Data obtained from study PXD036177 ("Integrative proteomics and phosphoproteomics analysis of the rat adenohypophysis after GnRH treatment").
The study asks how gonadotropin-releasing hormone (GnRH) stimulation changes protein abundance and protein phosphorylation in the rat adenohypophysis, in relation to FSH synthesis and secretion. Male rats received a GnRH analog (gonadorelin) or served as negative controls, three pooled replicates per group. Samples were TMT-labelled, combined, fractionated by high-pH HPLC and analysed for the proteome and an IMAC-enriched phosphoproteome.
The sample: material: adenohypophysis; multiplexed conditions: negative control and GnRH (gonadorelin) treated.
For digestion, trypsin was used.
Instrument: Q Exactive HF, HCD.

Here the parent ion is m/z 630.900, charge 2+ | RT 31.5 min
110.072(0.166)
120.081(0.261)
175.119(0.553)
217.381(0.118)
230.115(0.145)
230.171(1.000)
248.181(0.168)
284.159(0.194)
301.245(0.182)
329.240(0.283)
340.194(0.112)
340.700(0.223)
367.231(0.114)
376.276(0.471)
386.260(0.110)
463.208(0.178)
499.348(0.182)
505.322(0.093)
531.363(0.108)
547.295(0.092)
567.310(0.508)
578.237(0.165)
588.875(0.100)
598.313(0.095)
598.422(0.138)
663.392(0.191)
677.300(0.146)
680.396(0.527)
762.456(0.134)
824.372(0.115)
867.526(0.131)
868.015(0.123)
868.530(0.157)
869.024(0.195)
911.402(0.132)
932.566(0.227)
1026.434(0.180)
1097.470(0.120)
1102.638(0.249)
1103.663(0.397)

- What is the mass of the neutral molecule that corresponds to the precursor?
  The expression (m/z − 1.00728) × 2 evaluates to 1259.785 Da.

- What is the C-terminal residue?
  Lysine, K.

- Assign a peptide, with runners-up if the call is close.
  {"(tmt)-VGLVASEK(tmt)": "99%"}

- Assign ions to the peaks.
  tag ion 230.171; a1 301.245; b1 329.240; y1 376.276; b2 386.260; b3 499.348; y2 505.322; b4 598.422; y4 663.392; y5 762.456; b7-H2O 867.526; y7 932.566

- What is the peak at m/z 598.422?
  The peak at m/z 598.422 comes from b4, that is, the first 4 residues (VGLV), charge 1+.

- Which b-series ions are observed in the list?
  b1, b2, b3 and b4.

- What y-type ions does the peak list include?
  y1, y2, y4, y5 and y7.

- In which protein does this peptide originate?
  Glucosylceramidase (Gba1, B2RYC9), residues 452 to 459.